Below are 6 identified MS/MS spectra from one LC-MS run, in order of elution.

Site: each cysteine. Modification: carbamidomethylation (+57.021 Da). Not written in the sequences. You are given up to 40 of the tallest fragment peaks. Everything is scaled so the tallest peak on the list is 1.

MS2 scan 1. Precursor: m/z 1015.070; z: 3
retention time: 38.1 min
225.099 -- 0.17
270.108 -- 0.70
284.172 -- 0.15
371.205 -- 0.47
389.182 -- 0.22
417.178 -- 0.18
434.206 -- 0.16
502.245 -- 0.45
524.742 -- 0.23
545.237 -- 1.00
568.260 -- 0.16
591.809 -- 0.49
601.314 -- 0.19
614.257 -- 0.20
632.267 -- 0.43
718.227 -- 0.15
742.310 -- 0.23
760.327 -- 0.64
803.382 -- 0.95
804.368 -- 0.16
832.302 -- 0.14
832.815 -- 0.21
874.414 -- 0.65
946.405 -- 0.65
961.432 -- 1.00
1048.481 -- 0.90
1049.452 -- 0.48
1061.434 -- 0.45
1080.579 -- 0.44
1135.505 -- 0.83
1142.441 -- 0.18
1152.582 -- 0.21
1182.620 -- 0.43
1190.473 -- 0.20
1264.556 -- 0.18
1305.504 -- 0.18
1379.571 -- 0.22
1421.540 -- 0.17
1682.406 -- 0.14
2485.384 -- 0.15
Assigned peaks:
225.099	internal-SH
270.108	b3
284.172	y2
371.205	y3
389.182	a4
417.178	b4
502.245	y4
524.742	y10^2
545.237	b5
568.260	y11^2
601.314	y5
614.257	b6-18
632.267	b6
742.310	b7-18
760.327	b7
803.382	y7
874.414	y8
946.405	b8
961.432	y9
1048.481	y10
1061.434	b9
1135.505	y11
1190.473	b10
1264.556	y12
1305.504	b11
1379.571	y13
Proposed peptide: PGDFQSQWDEDDNEDESSSASDVMSHK with an M+1 precursor
Match confidence: good, 85%
Modified residues: none; Theoretical neutral mass: 3041.1741 Da; Taxon: Homo sapiens

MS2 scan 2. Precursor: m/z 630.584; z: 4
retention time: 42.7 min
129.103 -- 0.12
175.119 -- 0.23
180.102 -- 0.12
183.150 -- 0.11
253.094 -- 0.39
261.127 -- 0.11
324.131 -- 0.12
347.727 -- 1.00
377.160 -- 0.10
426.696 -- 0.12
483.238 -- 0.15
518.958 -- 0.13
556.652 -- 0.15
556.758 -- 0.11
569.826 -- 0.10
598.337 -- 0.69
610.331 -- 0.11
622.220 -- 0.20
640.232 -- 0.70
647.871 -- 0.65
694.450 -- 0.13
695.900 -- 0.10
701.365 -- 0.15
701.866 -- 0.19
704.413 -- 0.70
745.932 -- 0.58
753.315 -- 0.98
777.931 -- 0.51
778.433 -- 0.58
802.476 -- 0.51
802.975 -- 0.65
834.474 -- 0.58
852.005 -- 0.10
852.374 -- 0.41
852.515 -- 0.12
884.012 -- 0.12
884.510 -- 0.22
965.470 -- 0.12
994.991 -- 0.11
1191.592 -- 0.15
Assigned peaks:
175.119	y1
253.094	b2
261.127	internal-IM(ox)
324.131	b3
347.727	y5^2
377.160	b7^2
426.696	b8^2
483.238	b9^2
518.958	y13^3
556.652	y14^3
556.758	b10^2
569.826	y9^2
598.337	y10^2
622.220	b6-18
640.232	b6
647.871	y11^2
694.450	y5
695.900	y12-17^2
704.413	y12^2
745.932	y13-64^2
753.315	b7
777.931	y13^2
778.433	y13^2 M+1
802.476	y14-64^2
802.975	y14-64^2 M+1
834.474	y14^2
852.005	y15-64^2
884.012	y15^2
884.510	y15^2 M+1
965.470	b9
Proposed peptide: DHADSNIVIM(ox)LVGNKSDLRHLR
Match confidence: firm, 99%
Modified residues: oxidation on M10; Theoretical neutral mass: 2518.3074 Da

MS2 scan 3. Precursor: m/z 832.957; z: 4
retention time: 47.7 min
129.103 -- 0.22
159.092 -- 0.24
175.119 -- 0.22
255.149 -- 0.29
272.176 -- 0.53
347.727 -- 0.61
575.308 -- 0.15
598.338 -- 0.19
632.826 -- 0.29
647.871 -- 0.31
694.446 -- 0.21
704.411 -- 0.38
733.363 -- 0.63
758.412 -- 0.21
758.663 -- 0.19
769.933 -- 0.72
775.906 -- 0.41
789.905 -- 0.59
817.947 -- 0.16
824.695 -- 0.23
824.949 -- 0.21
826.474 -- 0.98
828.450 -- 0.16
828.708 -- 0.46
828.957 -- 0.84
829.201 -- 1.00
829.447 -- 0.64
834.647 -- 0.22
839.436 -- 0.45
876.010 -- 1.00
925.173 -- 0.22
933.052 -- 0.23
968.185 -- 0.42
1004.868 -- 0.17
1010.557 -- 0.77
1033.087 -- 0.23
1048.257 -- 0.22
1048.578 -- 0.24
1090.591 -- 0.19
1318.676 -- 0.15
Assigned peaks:
159.092	immonium W
175.119	y1
272.176	a2
347.727	y5^2
575.308	b9^2
598.338	y10^2
632.826	b10^2
647.871	y11^2
694.446	y5
704.411	y12^2
733.363	b12^2
769.933	y13^2
789.905	b13^2
826.474	y14^2
828.450	p-18^4
828.708	p-17^4
828.957	p-17^4 M+1
829.201	p-17^4 M+2
829.447	p-17^4 M+3
839.436	b14^2
876.010	y15^2
1010.557	y26^3
1033.087	y18^2
Proposed peptide: WLKELRDHADSNIVIMLVGNKSDLRHLR
Match confidence: good, 90%
Modified residues: none; Theoretical neutral mass: 3327.7986 Da

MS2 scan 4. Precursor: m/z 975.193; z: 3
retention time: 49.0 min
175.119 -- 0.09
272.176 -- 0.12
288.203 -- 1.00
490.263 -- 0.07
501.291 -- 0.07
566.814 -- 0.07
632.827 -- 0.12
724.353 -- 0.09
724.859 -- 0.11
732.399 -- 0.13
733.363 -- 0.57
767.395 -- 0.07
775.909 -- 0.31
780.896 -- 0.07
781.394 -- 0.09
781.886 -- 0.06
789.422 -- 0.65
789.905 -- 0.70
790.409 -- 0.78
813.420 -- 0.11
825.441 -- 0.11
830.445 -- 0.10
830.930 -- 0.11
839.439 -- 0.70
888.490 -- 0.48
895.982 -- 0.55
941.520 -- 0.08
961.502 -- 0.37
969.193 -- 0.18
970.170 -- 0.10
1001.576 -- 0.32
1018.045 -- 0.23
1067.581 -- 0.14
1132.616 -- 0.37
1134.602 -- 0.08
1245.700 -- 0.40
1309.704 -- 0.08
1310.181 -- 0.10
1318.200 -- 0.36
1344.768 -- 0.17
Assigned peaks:
175.119	y1
272.176	a2
288.203	y2
490.263	y4
501.291	y9^2
566.814	y10^2
632.827	b10^2
724.353	b12-18^2
724.859	b12-18^2 M+1
732.399	y6
733.363	b12^2
780.896	b13-18^2
781.394	b13-17^2
789.422	y7
789.905	b13^2
790.409	b13^2 M+1
830.930	b14-17^2
839.439	b14^2
888.490	y8
895.982	b15^2
941.520	b7
961.502	b16^2
969.193	p-17^3
1001.576	y9
1018.045	b17^2
1067.581	b18^2
1132.616	y10
1245.700	y11
1344.768	y12
Proposed peptide: WLKELRDHADSNIVIMLVGNKSDLR with an M+1 precursor
Match confidence: good, 90%
Modified residues: none; Theoretical neutral mass: 2921.5545 Da

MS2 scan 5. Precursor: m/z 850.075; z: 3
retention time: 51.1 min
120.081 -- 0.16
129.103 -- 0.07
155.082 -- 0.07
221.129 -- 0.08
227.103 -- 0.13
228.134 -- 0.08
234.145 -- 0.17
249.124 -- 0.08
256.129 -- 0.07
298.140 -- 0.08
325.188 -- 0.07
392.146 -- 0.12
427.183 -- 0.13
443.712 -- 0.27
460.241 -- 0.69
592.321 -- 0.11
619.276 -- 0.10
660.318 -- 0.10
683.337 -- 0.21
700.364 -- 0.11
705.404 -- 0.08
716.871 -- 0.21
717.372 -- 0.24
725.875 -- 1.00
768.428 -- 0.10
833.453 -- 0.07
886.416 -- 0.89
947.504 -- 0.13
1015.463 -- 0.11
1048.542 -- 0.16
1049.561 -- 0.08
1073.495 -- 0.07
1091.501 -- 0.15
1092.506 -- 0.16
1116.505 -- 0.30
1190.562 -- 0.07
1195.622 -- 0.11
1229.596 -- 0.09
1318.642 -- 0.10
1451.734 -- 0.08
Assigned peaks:
120.081	immonium F
129.103	y1-18
227.103	internal-EP
228.134	internal-LN
234.145	y2
298.140	internal-PEA
392.146	internal-FED
427.183	internal-EPEA
443.712	y8^2
460.241	y4
660.318	y6
683.337	b7-17
700.364	b7
886.416	y8
1015.463	y9
1073.495	b10-18
1091.501	b10
1092.506	b10 M+1
1116.505	y10
1190.562	b11
1229.596	y11
Proposed peptide: QGSSLNLFEDVQITEPEAEPESK with an M+1 precursor
Match confidence: good, 90%
Modified residues: none; Theoretical neutral mass: 2546.2024 Da; Taxon: Homo sapiens

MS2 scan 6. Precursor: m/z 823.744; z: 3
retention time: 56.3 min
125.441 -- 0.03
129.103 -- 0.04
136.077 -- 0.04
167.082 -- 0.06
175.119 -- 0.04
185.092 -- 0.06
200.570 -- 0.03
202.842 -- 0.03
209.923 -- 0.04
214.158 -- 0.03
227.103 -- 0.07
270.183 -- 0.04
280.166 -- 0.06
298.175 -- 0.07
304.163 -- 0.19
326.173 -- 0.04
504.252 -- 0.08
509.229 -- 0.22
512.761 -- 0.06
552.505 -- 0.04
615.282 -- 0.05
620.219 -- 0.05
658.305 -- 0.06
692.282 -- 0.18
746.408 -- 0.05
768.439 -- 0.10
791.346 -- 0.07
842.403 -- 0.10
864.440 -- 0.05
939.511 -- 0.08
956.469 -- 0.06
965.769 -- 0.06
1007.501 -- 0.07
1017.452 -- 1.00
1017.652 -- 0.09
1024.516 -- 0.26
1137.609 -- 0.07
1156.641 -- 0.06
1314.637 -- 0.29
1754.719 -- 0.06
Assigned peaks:
167.082	b2-18
175.119	y1
185.092	b2
227.103	internal-PE
270.183	a3
280.166	b3-18
298.175	b3
304.163	y2
326.173	internal-PEV
509.229	y9^2
615.282	b6
692.282	y6
791.346	y7
842.403	b8
1017.452	y9
1024.516	b10-18
1137.609	b11-18
1314.637	y12
Proposed peptide: SPIMADLNLSLPSIPEVASDDER
Match confidence: good, 90%
Modified residues: none; Theoretical neutral mass: 2468.2105 Da; Taxon: Homo sapiens

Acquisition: Sample: Homo sapiens. Digestion protease: trypsin. Ions fragmented via HCD.